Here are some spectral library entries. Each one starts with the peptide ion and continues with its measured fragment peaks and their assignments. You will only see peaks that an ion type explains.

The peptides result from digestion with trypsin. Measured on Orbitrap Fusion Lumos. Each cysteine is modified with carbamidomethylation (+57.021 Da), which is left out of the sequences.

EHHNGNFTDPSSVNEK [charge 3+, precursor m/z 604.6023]
<peaks>
110.071 (5.5) <H immonium>
120.081 (27.1) <F immonium>
129.102 (4.9) <y1-H2O>
147.113 (6.0) <y1>
185.092 (4.9) <int PS>
217.081 (3.7) <int TD>
249.098 (4.6) <b2-H2O>
252.108 (3.5) <int HN>
258.143 (3.2) <y2-H2O>
267.108 (6.0) <b2>
336.135 (9.4) <b6-H2O(2+)>
373.171 (6.4) <y3-NH3>
386.156 (7.4) <b3-H2O>
390.198 (15.0) <y3>
404.165 (6.1) <b3>
409.670 (4.1) <b7-H2O(2+)>
423.172 (5.4) <int HNGN>
489.268 (5.5) <y4>
500.193 (5.8) <b4-H2O>
557.220 (3.2) <b5-H2O>
576.300 (13.9) <y5>
614.279 (4.3) <int PSSVNE>
661.279 (4.0) <a6>
663.329 (23.7) <y6>
671.265 (11.7) <b6-H2O>
672.251 (4.8) <b6-NH3>
689.272 (28.9) <b6>
742.372 (4.0) <y7-H2O>
743.361 (3.4) <y7-NH3>
760.382 (100.0) <y7>
808.345 (14.0) <a7>
819.316 (3.7) <b7-NH3>
836.342 (15.1) <b7>
875.408 (16.5) <y8>
919.372 (9.3) <b8-H2O>
937.396 (3.5) <b8>
976.460 (6.7) <y9>
1034.403 (9.9) <b9-H2O>
1052.413 (9.7) <b9>
</peaks>
Est. probability: 0.99